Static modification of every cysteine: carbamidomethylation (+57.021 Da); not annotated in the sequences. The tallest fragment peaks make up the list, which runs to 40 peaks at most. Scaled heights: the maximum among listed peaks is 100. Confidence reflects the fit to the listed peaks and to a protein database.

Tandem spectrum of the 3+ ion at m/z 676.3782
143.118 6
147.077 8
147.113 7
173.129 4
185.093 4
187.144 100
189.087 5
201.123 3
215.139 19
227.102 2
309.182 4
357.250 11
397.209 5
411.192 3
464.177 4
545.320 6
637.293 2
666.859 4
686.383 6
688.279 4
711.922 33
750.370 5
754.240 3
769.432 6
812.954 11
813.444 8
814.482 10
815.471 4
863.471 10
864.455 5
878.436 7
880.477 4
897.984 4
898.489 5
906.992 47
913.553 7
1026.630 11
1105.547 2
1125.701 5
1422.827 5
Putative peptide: TISTSDPAEVLVKNSQPIK [very likely]
PTMs: none; Formula: C88H151N23O31; Monoisotopic mass: 2026.0946 Da; Explained intensity: 79%; Backbone bonds with an ion: 12 of 18; Precursor neutral mass: 2026.113 Da; Residues whose order the peaks leave open: T1-I2, P7-E9, N14-Q16, P17-I18
Peak labels:
| m/z | ion |
|---|---|
| 187.144 | a2 |
| 906.992 | y17++ |
| 711.922 | y13++ |
| 215.139 | b2 |
| 812.954 | y15++ |
| 1026.630 | y9 |
| 357.250 | y3 |
| 863.471 | y16++ |
| 814.482 | y7 |
| 147.113 | y1 |
| 913.553 | y8 |
| 686.383 | y6 |
| 769.432 | y14++ |
| 1125.701 | y10 |
| 1422.827 | y13 |
| 898.489 | y17-NH3++ |
| 189.087 | internal ST |
| 397.209 | internal PAEV |
| 173.129 | internal IS-CO |
| 897.984 | y17-H2O++ |
| 201.123 | internal IS |

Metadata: Sample origin: Homo sapiens. The sample: material: glioblastoma cell line cells. Fragmentation mode: HCD.